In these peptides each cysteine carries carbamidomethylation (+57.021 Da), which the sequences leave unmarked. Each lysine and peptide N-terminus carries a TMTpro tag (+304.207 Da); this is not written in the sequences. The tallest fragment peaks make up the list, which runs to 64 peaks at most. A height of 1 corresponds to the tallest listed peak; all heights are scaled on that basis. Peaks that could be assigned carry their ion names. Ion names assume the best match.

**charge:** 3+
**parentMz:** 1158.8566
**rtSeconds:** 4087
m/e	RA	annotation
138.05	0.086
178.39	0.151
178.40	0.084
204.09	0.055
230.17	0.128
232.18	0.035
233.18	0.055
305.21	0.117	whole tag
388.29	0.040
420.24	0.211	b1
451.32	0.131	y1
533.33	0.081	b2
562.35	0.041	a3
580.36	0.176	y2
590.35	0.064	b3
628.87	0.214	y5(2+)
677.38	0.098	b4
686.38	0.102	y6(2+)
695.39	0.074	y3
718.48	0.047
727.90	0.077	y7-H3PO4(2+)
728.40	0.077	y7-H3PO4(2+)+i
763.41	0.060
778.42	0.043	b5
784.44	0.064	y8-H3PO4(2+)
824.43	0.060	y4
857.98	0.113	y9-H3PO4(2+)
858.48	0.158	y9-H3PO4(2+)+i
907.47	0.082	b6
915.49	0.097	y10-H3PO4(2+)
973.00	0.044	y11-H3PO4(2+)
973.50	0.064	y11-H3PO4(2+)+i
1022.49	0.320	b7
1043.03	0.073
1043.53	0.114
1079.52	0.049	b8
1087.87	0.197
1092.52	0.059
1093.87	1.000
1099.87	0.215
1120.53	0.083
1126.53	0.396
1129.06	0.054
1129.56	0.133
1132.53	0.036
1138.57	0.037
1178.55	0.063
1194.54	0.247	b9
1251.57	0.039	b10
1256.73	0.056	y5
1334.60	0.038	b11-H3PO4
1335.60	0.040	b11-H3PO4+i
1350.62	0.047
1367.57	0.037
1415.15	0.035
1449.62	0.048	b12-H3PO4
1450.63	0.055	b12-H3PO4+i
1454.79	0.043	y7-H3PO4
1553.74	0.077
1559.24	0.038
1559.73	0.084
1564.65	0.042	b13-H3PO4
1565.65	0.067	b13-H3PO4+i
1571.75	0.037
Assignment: DLGSTEDGDGT[Phospho]DDFLT[Phospho]DKEDEK
Probability: 0.99
Mods: phosphorylation on T11 and phosphorylation on T16 | Elemental formula: C121[13C]21H225N27[15N]6O62P2 | Share of listed intensity explained: 48% | Bond coverage: 16 of 21 | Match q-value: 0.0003 | From protein: Surfeit locus protein 2 (SURF2, Q15527) | Protein positions: 180-201 | Species: Homo sapiens | Residues the ladder does not order: T11-T16

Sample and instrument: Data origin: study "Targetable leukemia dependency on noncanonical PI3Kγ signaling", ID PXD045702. Species sampled: Homo sapiens. The sample: extract: phosphopeptide enrichment (Fe-NTA). The digesting enzyme was trypsin. MS2 spectra: HCD, acquired on Orbitrap Fusion Lumos.